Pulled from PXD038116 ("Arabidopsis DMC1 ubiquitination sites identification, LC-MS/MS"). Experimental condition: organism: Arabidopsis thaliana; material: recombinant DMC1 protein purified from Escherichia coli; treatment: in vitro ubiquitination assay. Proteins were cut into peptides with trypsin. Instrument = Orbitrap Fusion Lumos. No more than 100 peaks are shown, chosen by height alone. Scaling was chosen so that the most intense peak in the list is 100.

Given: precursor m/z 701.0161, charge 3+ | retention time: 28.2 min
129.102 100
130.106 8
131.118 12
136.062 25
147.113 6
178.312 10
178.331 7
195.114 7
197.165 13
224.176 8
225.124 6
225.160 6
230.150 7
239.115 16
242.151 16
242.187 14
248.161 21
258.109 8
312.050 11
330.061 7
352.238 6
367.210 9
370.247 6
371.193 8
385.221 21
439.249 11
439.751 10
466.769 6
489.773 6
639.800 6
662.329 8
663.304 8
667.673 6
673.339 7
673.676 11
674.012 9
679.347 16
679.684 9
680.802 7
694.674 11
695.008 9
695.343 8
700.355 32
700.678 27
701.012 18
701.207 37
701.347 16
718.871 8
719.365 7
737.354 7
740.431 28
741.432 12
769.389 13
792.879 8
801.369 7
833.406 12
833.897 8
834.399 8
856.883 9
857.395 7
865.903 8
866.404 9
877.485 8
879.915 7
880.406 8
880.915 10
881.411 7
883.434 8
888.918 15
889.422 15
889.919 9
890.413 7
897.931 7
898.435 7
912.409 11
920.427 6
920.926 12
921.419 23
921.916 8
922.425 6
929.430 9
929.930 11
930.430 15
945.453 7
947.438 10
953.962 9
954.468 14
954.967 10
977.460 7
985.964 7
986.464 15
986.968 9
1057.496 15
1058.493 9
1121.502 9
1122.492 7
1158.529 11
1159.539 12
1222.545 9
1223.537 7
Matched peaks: [(147.113, "y1 +K"), (248.161, "y2 +T"), (385.221, "y3 +H"), (663.304, "y5 +M(+15.99)M"), (833.406, "y7 +GL"), (947.438, "y8 +N"), (1121.502, "y9 +C(+71.04)"), (1222.545, "y10 +T"), (929.430, "y16^2"), (985.964, "y17^2 +L"), (242.187, "b2 +KL"), (370.247, "b3 +Q"), (740.431, "b7"), (877.485, "b8 +H"), (439.249, "b8^2"), (489.773, "b9^2 +T"), (662.329, "b12^2 +C(+71.04)NG"), (718.871, "b13^2 +L"), (129.102, "y1-H2O"), (230.150, "y2-H2O"), (367.210, "y3-H2O"), (930.430, "y8-NH3"), (1057.496, "y9-CH4SO"), (856.883, "y15-NH3^2"), (920.427, "y16-H2O^2"), (920.926, "y16-NH3^2"), (977.460, "y17-NH3^2"), (224.176, "b2-H2O"), (225.160, "b2-NH3"), (352.238, "b3-H2O"), (694.674, "prec-NH3^3"), (242.151, "int(AGI)"), (258.109, "int(EAG)"), (371.193, "int(LQE)"), (130.106, "y1-H2O M+1"), (439.751, "b8^2 M+1"), (695.008, "prec-NH3^3 M+1"), (695.343, "prec-NH3^3 M+2"), (741.432, "b7 M+1"), (929.930, "y16^2 M+1"), (986.464, "y17^2 M+1"), (986.968, "y17^2 M+2"), (1058.493, "y9-CH4SO M+1")]
Rank 1: KLQEAGIHTC(+71.04)NGLM(+15.99)MHTK as its M+2 isotope [55%]; else KLQEAGIHTC(+71.04)NGLMM(+15.99)HTK as its M+2 isotope [45%]
The site of the modification is ambiguous.
Precursor neutral mass: 2100.026 Da (M+2 peak)